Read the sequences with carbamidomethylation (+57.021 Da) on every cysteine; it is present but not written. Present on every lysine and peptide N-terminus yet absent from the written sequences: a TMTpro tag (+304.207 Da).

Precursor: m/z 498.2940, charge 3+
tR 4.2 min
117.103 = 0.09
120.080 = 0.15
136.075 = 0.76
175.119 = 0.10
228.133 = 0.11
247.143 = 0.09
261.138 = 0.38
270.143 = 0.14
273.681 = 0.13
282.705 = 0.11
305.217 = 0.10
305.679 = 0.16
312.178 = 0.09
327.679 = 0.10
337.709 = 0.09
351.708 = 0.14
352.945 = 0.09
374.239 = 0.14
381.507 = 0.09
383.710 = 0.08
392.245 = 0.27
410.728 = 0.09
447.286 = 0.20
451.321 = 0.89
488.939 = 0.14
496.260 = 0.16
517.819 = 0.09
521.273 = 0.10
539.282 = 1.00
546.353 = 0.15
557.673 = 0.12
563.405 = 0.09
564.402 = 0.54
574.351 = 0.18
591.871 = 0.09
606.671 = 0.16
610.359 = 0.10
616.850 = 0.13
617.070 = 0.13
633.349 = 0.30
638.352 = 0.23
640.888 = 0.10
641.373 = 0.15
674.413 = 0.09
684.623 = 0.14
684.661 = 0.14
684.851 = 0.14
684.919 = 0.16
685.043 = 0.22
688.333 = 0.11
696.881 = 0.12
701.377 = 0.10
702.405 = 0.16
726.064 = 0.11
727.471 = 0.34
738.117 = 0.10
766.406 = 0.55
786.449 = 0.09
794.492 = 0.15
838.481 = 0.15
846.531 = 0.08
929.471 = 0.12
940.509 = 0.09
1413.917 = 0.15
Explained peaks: 136.075 = imm Y; 228.133 = VQ internal; 282.705 = y2++; 305.217 = tag ion; 392.245 = b1+; 451.321 = y1+; 521.273 = b2-H2O+; 539.282 = b2+; 564.402 = y2+; 574.351 = b3-CH4SO+; 610.359 = a3+; 638.352 = b3+; 727.471 = y3+; 766.406 = b4+; 929.471 = b5+
Sequences that fit:
- SM[Oxidation]VQYLK, probability 0.99
PTMs: oxidation on M2; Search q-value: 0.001; Species: Homo sapiens; Residues the ladder does not order: none

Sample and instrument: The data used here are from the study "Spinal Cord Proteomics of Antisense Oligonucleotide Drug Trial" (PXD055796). In terms of species, the sample is from Homo sapiens. Recorded for this sample: run type: fraction series; material: spinal cord tissue; extract: high-pH reversed-phase peptide fraction; fraction: 06. The proteins had been digested by trypsin. The fragmentation method was HCD, and the measurements were made on Orbitrap Astral.